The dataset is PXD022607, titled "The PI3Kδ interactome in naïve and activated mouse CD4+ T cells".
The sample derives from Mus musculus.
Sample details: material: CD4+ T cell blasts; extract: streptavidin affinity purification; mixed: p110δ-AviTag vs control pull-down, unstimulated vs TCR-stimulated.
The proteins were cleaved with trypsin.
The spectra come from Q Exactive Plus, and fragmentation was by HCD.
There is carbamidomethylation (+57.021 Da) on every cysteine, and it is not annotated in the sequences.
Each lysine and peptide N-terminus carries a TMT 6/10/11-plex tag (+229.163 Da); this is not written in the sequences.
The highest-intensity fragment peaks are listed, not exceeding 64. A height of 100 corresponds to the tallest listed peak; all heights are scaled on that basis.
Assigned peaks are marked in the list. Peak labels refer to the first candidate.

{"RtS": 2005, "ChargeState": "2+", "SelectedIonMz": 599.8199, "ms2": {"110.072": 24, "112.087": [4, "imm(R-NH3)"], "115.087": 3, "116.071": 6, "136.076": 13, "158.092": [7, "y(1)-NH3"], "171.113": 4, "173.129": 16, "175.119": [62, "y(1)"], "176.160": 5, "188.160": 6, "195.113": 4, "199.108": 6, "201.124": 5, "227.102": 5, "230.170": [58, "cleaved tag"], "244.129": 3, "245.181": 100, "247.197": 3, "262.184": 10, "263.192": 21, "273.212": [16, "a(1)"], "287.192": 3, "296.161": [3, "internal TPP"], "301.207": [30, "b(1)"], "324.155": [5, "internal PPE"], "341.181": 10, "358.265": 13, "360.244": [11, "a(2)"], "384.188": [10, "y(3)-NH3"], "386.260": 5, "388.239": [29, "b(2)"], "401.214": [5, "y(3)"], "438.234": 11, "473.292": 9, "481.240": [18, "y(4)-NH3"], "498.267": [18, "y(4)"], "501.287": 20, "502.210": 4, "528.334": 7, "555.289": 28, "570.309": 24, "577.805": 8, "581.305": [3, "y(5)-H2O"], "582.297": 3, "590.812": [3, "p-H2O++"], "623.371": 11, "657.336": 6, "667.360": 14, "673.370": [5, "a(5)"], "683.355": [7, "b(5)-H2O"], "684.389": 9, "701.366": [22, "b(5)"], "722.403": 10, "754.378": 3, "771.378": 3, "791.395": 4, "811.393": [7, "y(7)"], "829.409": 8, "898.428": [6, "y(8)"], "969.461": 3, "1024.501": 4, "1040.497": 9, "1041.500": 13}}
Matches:
#1 ASPDTPPER	0.90
Formula: C48[13C]4H84N13[15N]O18
Error: +5.0 ppm
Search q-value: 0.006
Organism: Mus musculus
Neutral mass: 1197.625 Da